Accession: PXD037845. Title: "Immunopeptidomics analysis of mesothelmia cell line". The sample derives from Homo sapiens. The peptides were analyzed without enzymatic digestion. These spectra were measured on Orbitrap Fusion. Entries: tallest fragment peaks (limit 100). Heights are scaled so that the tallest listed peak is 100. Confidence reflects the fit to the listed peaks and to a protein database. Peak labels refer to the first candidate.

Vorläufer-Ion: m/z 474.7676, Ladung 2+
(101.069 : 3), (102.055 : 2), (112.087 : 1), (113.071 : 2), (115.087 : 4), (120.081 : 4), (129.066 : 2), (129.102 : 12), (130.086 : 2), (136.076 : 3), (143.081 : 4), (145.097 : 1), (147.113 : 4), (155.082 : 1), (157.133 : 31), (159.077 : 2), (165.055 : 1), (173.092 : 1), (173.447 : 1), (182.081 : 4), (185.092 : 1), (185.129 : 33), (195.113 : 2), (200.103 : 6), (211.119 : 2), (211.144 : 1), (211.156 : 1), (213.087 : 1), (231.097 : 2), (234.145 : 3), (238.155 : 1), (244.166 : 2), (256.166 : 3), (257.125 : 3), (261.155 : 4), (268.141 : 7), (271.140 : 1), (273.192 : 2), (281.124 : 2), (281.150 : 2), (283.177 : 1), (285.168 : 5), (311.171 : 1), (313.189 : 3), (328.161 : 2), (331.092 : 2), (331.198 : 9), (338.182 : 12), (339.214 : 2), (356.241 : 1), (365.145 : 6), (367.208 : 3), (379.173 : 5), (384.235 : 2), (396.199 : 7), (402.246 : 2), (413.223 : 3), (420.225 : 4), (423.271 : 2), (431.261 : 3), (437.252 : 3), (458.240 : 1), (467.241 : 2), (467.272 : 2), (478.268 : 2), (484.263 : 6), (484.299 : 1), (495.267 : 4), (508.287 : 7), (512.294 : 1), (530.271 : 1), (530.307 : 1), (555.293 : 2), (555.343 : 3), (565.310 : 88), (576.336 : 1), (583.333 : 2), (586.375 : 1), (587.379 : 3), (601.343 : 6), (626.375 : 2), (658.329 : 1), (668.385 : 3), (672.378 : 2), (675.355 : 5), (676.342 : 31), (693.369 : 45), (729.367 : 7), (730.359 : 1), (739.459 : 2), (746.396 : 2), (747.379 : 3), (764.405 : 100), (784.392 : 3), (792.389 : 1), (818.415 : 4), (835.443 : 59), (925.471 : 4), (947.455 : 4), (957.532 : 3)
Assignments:
182.081 → y1
281.150 → y2
437.252 → y3
508.287 → y4
565.310 → y5
693.369 → y6
764.405 → y7
835.443 → y8
185.129 → b2
256.166 → b3
668.385 → b7
420.225 → y3-17
676.342 → y6-17
747.379 → y7-17
818.415 → y8-17
238.155 → b3-18
157.133 → a2
115.087 → internal-AA-28
129.066 → internal-GA
143.081 → internal-AA
200.103 → internal-AQ
257.125 → internal-AQG
271.140 → internal-AAQ
285.168 → internal-GAR
328.161 → internal-AAQG
384.235 → internal-GARV
413.223 → internal-QGAR
112.087 → imm R-17
136.076 → imm Y
Candidate peptides:
- LAAQGARVY (0.99)
Theoretical neutral mass: 947.5189 Da | Error: +1.9 ppm | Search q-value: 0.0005 | Protein match: Acetylcholinesterase (ACHE, P22303) | Location: 449-457 | Neutral mass: 947.521 Da